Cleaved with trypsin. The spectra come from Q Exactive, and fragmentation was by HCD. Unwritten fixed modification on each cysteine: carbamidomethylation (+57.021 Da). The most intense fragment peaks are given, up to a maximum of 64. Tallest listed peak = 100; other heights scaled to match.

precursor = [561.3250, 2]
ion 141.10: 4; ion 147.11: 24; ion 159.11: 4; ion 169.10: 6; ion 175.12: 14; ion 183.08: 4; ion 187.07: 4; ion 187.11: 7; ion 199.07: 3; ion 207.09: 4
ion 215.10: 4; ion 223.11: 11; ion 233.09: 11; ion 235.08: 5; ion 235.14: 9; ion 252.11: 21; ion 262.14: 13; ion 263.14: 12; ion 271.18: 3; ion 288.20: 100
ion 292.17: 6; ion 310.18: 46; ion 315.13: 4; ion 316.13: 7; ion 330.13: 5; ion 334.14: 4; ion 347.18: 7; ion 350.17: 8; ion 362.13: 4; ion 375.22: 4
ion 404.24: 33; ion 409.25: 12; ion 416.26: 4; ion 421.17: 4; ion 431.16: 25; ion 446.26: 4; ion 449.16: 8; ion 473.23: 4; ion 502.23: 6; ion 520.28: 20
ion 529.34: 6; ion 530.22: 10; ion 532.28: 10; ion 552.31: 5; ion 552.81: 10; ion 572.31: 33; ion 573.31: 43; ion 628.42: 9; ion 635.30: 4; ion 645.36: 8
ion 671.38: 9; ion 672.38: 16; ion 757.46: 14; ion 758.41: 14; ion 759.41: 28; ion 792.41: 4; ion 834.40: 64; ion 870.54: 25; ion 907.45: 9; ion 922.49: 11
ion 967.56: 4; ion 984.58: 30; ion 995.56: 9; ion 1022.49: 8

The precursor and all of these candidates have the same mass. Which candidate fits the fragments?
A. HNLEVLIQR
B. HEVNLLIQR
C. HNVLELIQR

A, that is, HNLEVLIQR. Ion types: b and y; matched: 8 for A, 4 for B and 6 for C.

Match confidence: highly likely, 85%
Other possibilities: HNLEIVIQR (less likely, 10%)
Marked peaks (first sequence): {"175.12": "y1", "235.08": "b2-NH3", "252.11": "b2", "347.18": "b3-H2O", "416.26": "y3", "529.34": "y4", "552.81": "parent-NH3++", "628.42": "y5", "757.46": "y6", "870.54": "y7", "967.56": "y8-NH3", "984.58": "y8"}